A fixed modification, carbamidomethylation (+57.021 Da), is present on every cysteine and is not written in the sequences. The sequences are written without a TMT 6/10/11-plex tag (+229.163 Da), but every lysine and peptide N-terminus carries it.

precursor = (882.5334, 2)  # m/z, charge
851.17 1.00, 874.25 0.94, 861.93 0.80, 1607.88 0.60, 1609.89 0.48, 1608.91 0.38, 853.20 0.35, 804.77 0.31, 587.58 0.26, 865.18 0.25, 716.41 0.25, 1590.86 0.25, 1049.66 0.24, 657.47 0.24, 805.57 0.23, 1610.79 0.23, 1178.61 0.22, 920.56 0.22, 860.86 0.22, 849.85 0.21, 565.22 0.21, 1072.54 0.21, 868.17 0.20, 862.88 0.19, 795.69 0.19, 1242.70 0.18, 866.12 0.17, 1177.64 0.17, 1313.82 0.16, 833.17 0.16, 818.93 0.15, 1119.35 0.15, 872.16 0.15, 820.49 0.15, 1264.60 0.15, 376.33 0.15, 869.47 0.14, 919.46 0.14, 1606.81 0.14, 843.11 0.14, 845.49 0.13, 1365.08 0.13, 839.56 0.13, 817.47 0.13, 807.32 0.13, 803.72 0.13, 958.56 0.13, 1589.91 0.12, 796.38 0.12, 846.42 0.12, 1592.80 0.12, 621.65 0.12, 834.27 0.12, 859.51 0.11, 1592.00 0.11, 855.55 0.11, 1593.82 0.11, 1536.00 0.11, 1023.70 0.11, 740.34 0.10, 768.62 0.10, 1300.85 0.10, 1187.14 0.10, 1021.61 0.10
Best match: KEELIGIAYNR [0.98]
Elemental formula: C74[13C]8H136N18[15N]2O22
Monoisotopic mass: 1763.0347 Da
Matched intensity: 11%
Cleavages seen: 5 of 10
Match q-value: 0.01
Protein's organism: Homo sapiens
Measured neutral mass: 1763.052 Da
Labelled peaks:
851.17 1.00 ?, 874.25 0.94 ?, 861.93 0.80 ?, 1607.88 0.60 ?, 1609.89 0.48 ?, 1608.91 0.38 ?, 853.20 0.35 ?, 804.77 0.31 ?, 587.58 0.26 b1, 865.18 0.25 ?, 716.41 0.25 b2, 1590.86 0.25 ?, 1049.66 0.24 ?, 657.47 0.24 ?, 805.57 0.23 ?, 1610.79 0.23 ?, 1178.61 0.22 ?, 920.56 0.22 ?, 860.86 0.22 ?, 849.85 0.21 ?, 565.22 0.21 ?, 1072.54 0.21 ?, 868.17 0.20 ?, 862.88 0.19 ?, 795.69 0.19 b10++, 1242.70 0.18 ?, 866.12 0.17 ?, 1177.64 0.17 y10, 1313.82 0.16 ?, 833.17 0.16 ?, 818.93 0.15 ?, 1119.35 0.15 ?, 872.16 0.15 ?, 820.49 0.15 ?, 1264.60 0.15 ?, 376.33 0.15 ?, 869.47 0.14 ?, 919.46 0.14 y8, 1606.81 0.14 ?, 843.11 0.14 ?, 845.49 0.13 b3, 1365.08 0.13 ?, 839.56 0.13 ?, 817.47 0.13 a3, 807.32 0.13 ?, 803.72 0.13 ?, 958.56 0.13 b4, 1589.91 0.12 b10, 796.38 0.12 ?, 846.42 0.12 ?, 1592.80 0.12 ?, 621.65 0.12 ?, 834.27 0.12 ?, 859.51 0.11 ?, 1592.00 0.11 ?, 855.55 0.11 ?, 1593.82 0.11 ?, 1536.00 0.11 ?, 1023.70 0.11 ?, 740.34 0.10 ?, 768.62 0.10 ?, 1300.85 0.10 ?, 1187.14 0.10 ?, 1021.61 0.10 ?

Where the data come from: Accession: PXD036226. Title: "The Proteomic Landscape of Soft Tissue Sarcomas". Biological source: Homo sapiens. Recorded for this sample: material: formalin-fixed paraffin-embedded tumour tissue; clinical group: soft tissue sarcoma; mixed: 10 sarcoma patient samples plus pooled reference; fraction: high-pH fraction 04. Proteins were digested with trypsin. The instrument was Orbitrap Fusion Lumos, and the fragmentation method was CID. Low-resolution MS/MS; allow 0.5 m/z on fragment masses.